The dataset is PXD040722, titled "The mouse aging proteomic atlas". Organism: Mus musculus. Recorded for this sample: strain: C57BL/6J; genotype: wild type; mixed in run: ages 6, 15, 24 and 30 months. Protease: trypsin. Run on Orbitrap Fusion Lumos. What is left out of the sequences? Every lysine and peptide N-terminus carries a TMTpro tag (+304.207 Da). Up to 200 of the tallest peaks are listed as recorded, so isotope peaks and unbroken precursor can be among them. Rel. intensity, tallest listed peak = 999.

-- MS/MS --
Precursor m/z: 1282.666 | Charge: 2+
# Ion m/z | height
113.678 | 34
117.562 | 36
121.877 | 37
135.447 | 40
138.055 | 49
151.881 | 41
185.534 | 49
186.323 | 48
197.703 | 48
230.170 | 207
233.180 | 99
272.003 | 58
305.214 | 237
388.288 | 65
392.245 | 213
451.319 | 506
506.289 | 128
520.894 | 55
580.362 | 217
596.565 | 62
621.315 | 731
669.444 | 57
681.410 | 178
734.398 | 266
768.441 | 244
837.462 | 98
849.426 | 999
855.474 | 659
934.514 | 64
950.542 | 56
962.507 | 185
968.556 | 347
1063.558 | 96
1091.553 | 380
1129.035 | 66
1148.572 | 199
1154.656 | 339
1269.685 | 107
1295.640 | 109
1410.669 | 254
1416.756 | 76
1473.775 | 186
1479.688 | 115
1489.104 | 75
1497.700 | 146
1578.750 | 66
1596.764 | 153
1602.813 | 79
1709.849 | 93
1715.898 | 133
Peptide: SNDIDLEGFDSVISSTEK
Estimated probability: 99%
Lower-ranked matches: none
Mods: only the fixed ones; Formula: C98[13C]14H180N22[15N]4O41; Calculated monoisotopic mass: 2563.3150 Da; Cleavages seen: 17 of 17; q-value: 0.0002; Source protein: SH3 domain-containing kinase-binding protein 1 (Sh3kbp1, Q8R550); Protein positions: 502-519; Species: Mus musculus; Neutral mass: 2563.317 Da; Stretches of unproven order: none
What each peak is:
305.21 tag ion
392.25 b_1
451.32 y_1
506.29 b_2
580.36 y_2
621.32 b_3
681.41 y_3
734.40 b_4
768.44 y_4
837.46 y_5-H2O
849.43 b_5
855.47 y_5
934.51 a_6
950.54 y_6-H2O
962.51 b_6
968.56 y_6
1063.56 a_7
1091.55 b_7
1148.57 b_8
1154.66 y_8
1269.69 y_9
1295.64 b_9
1410.67 b_10
1416.76 y_10
1473.78 y_11
1479.69 b_11-H2O
1497.70 b_11
1578.75 b_12-H2O
1596.76 b_12
1602.81 y_12
1709.85 b_13
1715.90 y_13